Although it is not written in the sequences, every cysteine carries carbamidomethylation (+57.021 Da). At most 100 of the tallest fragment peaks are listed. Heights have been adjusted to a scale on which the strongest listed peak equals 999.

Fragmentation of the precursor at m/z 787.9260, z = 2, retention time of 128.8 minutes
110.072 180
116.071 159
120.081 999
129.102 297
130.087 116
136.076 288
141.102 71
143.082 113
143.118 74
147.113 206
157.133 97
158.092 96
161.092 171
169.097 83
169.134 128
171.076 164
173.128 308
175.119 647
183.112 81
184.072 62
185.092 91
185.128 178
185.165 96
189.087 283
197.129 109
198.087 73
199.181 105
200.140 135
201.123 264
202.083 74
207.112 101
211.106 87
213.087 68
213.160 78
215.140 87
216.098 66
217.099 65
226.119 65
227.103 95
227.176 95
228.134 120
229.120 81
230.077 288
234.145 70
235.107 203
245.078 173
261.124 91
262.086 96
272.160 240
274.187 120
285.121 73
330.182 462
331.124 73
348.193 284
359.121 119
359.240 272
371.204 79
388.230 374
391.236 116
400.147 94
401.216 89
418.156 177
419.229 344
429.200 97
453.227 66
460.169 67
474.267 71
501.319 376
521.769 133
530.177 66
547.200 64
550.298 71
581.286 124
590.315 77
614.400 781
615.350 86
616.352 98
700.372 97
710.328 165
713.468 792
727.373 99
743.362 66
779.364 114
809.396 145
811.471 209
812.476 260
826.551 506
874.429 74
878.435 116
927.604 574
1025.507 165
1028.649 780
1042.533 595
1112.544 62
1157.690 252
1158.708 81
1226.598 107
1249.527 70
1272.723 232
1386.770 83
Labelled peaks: y1 (175.119), y2 (274.187), y3 (388.230), y4 (501.319), y5 (614.400), y6 (713.468), y7 (826.551), y8 (927.604), y9 (1028.649), y10 (1157.690), y11 (1272.723), y12 (1386.770), b2 (189.087), b4 (418.156), b5 (547.200), y1-NH3 (158.092), y3-NH3 (371.204), b2-H2O (171.076), b3-H2O (285.121), b4-H2O (400.147), b5-NH3 (530.177), a2 (161.092), TND internal (331.124), NDE internal (359.121), TNDE internal (460.169)
Top hit: STNDETTLVLLNVR
Estimated probability: 0.99
Calculated monoisotopic mass: 1573.8312 Da; Matched intensity: 38%; Cleavages seen: 12 of 13; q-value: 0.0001; Protein: Amine oxidase (C34H4.1, O45144); Residues: 139-152; Protein's organism: Caenorhabditis elegans; Observed mass: 1573.837 Da; Order not fixed by the main ion series: S1-T2
Likely co-fragmented peptide: SIM(+15.99)NSFVNDVFER (2+), giving b2 (201.123), y4 (550.298), y7 (878.435), y8 (1025.507), y9 (1112.544)

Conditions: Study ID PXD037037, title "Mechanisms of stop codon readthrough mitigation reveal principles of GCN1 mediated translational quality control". Species in the dataset: Caenorhabditis elegans and Homo sapiens. Protease used: trypsin. Run on Q Exactive HF, fragmented with HCD.